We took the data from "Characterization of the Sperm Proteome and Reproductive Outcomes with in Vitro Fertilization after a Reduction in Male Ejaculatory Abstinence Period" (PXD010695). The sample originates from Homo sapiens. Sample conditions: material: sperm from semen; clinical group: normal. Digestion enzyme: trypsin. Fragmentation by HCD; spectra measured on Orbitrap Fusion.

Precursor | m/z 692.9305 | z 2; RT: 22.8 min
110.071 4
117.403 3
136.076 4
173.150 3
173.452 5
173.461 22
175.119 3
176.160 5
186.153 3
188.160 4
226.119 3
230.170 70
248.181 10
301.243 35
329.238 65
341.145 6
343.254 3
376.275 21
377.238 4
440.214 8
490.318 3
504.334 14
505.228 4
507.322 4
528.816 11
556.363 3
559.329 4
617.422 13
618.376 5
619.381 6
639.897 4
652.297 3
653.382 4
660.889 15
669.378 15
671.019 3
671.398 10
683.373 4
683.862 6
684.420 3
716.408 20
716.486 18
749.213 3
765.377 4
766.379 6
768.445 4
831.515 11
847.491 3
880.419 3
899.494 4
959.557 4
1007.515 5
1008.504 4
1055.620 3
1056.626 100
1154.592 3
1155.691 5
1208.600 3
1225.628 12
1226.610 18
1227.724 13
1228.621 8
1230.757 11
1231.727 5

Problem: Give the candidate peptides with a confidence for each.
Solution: [TMT6plex]-VPQDVLQK[TMT6plex] [99%]

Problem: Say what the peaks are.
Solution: y1 +K[TMT6plex] (376.275), y2 +Q (504.334), y3 +L (617.422), y4 +V (716.486), y5 +D (831.515), y7 +PQ (1056.626), y7^2+ (528.816), b1 +[TMT6plex]-V (329.238), b4 +PQD (669.378), b5 +V (768.445), a1 (301.243), precursor-NH3^2+ (684.420), internal-PQ (226.119), internal-PQD (341.145), internal-PQDV (440.214), cleaved tag (230.170)

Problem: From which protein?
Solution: Selenide, water dikinase 1 (SEPHS1, P49903), residues 33 to 40.